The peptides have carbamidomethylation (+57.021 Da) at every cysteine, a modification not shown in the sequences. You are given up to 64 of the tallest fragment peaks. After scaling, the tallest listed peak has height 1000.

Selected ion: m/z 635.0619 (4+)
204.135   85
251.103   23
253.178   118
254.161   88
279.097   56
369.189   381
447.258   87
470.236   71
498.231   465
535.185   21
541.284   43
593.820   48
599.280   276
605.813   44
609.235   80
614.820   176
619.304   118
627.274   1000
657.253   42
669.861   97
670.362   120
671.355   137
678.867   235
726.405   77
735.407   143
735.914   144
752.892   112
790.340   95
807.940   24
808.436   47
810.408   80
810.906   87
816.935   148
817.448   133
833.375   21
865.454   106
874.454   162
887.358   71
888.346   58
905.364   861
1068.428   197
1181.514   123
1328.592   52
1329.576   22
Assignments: 204.135: y2 +GK, 447.258: y5 +SGV, 657.253: y7 +GD[Cation:Ca], 541.284: y11++, 678.867: y13++ +FK, 735.407: y14++ +L, 816.935: y15++ +Y, 874.454: y16++ +D, 254.161: b2 +RP, 369.189: b3 +D, 498.231: b4 +E, 627.274: b5 +E, 790.340: b6 +Y, 905.364: b7 +D, 1068.428: b8 +Y, 1181.514: b9 +L, 1328.592: b10 +F, 669.861: y13-H2O++, 726.405: y14-H2O++, 807.940: y15-H2O++, 808.436: y15-NH3++, 865.454: y16-H2O++, 887.358: b7-H2O, 888.346: b7-NH3, 470.236: a4, 599.280: a5, 251.103: internal YD-CO, 279.097: internal YD, 670.362: y13-H2O++ M+1, 735.914: y14++ M+1
Putative IDs: {"RPDEEYDYLFKVVLIGDSGVGK + a calcium ion in place of two protons (+37.947 Da) (site open)": "90%"}

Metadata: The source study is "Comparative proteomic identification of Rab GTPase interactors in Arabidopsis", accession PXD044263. In terms of species, the sample is from Arabidopsis thaliana. Sample conditions: strain: Col-0; material: roots; treatment: naphthyl acetic acid; dose: 5 µM; time: 3 days after treatment (17 days growth); medium: 0.3x Murashige and Skoog, 1% sucrose, liquid; extract: anti-GFP co-immunoprecipitation of crosslinked microsomes. The sample was digested using trypsin. The peptides were measured on Q Exactive.